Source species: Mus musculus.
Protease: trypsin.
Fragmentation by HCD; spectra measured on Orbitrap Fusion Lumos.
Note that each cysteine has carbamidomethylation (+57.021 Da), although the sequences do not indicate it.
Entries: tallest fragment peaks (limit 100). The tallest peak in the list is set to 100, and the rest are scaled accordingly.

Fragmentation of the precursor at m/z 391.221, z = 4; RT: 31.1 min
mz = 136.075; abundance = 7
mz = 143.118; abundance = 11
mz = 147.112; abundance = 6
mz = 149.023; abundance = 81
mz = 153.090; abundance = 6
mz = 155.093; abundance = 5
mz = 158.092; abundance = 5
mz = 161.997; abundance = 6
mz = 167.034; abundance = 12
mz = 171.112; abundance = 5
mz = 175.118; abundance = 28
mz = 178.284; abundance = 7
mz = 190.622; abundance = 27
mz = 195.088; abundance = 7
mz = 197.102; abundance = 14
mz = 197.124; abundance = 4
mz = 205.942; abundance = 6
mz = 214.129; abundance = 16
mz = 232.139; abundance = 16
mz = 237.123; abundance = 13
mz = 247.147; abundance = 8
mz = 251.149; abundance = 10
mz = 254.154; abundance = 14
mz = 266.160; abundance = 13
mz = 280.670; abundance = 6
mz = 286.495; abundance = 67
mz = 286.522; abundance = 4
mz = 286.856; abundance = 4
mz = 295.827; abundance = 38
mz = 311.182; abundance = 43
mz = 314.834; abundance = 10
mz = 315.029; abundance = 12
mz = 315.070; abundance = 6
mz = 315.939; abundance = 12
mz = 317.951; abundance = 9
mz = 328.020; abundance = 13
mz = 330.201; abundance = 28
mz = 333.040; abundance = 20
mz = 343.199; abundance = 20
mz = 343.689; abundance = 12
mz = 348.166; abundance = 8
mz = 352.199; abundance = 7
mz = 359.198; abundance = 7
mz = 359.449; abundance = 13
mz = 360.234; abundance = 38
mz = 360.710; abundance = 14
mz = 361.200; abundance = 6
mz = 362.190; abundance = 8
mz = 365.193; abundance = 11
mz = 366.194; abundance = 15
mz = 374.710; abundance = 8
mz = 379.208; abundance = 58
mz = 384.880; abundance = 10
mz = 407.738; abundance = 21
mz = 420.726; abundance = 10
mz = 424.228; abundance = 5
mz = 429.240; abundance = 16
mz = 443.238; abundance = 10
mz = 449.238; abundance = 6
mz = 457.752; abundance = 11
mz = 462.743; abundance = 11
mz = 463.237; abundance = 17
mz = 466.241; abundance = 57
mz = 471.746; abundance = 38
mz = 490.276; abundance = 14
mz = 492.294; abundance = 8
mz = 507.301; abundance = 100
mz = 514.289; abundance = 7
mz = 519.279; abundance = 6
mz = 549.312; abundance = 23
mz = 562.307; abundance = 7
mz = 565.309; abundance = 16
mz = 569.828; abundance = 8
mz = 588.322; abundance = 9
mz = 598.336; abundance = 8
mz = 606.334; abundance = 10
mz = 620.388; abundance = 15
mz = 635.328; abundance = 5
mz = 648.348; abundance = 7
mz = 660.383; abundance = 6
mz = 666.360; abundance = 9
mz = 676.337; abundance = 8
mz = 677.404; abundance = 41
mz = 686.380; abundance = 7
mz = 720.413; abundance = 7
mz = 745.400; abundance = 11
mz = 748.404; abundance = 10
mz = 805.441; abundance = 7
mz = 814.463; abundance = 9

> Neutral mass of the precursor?
Multiplying (m/z − 1.00728) by 4 gives a neutral mass of 1560.855 Da.

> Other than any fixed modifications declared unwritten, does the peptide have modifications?
No, nothing to report.

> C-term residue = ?
K = lysine.

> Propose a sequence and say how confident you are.
1) HKTGPNLHGLFGRK (prob. 0.90)

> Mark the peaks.
147.112: y1; 360.234: y3; 507.301: y4; 254.154: y4++; 620.388: y5; 677.404: y6; 814.463: y7; 407.738: y7++; 569.828: y10++; 598.336: y11++; 266.160: b2; 424.228: b4; 635.328: b6; 748.404: b7; 374.710: b7++; 443.238: b8++; 295.827: b8+++; 471.746: b9++; 314.834: b9+++; 490.276: y4-NH3; 660.383: y6-NH3; 366.194: b7-NH3++; 462.743: b9-H2O++; 463.237: b9-NH3++; 519.279: b10-H2O++; 720.413: a7; 361.200: internal FGR; 365.193: internal NLH

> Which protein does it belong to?
Cytochrome c, somatic (Cycs, P62897), residues 27 to 40; it is shared, with other genes numbering 2.

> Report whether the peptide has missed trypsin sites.
missed=2; after K2 and R13.

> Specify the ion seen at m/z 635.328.
That peak, m/z 635.328, is b6: the first 6 residues (HKTGPN), charge 1+.

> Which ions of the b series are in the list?
b2, b4, b6, b7, b8 and b9.